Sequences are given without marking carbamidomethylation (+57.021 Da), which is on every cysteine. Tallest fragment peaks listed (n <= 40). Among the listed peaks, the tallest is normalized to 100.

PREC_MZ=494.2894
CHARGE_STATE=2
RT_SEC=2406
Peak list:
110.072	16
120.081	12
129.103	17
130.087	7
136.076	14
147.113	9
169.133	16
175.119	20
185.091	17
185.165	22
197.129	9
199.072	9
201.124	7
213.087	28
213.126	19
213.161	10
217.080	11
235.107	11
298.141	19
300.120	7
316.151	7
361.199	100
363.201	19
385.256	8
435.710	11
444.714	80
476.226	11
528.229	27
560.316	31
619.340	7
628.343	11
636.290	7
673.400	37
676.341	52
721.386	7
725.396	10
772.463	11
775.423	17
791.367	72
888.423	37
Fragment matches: y1 +K (147.113) | y7 (775.423) | b2 +IV (213.161) | y1-H2O (129.103) | y1-NH3 (130.087) | a2 (185.165)
Putative IDs:
1) IVDIATLDK (confidence 0.90)
Calculated monoisotopic mass: 986.5648 Da; Error: -0.6 ppm; Share of listed intensity explained: 10%; Backbone bonds with an ion: 2 of 8; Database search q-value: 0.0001; Organism: Danio rerio; Observed mass: 986.564 Da

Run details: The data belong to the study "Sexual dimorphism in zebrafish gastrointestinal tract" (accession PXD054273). Source species: Danio rerio. The sample: material: gastrointestinal tract. Proteins were subjected to digestion with trypsin. Data were collected with HCD fragmentation on Q Exactive HF.